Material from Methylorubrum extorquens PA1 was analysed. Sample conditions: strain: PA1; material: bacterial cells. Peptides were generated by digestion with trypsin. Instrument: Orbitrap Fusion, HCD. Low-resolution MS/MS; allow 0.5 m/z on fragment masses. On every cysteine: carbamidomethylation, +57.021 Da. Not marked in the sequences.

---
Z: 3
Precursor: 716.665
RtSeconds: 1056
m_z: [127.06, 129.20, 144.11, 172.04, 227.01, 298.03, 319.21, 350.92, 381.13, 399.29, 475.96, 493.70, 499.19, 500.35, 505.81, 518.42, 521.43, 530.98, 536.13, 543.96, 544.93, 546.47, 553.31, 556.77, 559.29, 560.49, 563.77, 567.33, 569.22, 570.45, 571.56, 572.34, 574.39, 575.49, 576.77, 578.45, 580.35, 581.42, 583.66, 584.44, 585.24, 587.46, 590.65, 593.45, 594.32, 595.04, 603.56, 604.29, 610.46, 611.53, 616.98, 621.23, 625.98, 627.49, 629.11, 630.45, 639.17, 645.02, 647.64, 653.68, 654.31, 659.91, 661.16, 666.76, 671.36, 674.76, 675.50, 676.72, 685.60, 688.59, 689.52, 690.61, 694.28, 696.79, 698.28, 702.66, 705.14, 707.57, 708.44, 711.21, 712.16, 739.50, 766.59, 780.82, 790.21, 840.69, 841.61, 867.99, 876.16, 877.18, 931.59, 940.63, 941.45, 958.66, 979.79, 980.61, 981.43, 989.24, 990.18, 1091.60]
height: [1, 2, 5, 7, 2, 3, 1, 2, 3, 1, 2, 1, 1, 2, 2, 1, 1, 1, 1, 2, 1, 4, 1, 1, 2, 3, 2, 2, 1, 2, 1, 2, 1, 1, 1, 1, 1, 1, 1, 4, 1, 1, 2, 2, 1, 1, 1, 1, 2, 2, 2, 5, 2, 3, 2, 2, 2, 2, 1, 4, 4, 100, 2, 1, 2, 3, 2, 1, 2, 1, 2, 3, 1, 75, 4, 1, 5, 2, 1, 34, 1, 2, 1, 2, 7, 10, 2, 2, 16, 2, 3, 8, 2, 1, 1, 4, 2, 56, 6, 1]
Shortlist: {"[Carbamyl]-QPEATTEKESSSERPEGSR": "fairly high"}
Mods: carbamylation on the N-terminus
Molecular formula: C84H138N28O38
Theoretical neutral mass: 2146.9727 Da
Bond coverage: 8 of 18
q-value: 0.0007
Stretches of unproven order: K8-E9, S10-R19
Labelled peaks:
144.11  a1+
172.04  b1+
381.13  b3-NH3+
546.47  y10++
659.91  b12++ or y18+++
671.36  b6+
674.76  y12++
790.21  y14++
840.69  y15++
876.16  y16++
940.63  y17++
989.24  y18++